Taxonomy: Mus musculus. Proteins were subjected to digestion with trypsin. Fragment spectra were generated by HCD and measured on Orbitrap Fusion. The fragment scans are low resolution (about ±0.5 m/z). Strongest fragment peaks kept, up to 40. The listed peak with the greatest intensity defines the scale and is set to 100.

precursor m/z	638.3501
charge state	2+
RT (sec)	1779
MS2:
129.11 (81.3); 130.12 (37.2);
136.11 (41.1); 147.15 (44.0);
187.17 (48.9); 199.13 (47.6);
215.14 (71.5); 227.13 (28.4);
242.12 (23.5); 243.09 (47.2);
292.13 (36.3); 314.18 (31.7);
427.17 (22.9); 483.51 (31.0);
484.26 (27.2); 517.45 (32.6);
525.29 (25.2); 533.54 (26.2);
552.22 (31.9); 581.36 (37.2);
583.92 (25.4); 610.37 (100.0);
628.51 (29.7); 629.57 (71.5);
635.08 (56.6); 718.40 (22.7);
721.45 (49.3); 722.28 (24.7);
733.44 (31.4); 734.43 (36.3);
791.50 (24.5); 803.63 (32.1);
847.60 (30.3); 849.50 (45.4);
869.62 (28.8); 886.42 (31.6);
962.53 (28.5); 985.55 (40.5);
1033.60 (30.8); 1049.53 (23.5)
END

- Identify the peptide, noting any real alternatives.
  {"ELALQITKECK": 0.90}

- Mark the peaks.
  y1 +K: 147.15
y6: 721.45
y7 +Q: 849.50
y8 +L: 962.53
y9 +A: 1033.60
y9 2+: 517.45
b2 +EL: 243.09
b3 +A: 314.18
b4 +L: 427.17
y1-H2O: 129.11
a2: 215.14
a8: 869.62
prec-H2O 2+: 629.57
y6 isotope: 722.28

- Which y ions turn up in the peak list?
  y1, y6, y7, y8 and y9.

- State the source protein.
  Probable ATP-dependent RNA helicase DDX46 (Ddx46, Q569Z5), residues 456 to 466.

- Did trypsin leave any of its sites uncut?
  missed=1; after K8.

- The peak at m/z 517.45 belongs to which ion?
  The signal at m/z 517.45 corresponds to y9 2+, namely the last 9 residues (ALQITKECK), charge 2+.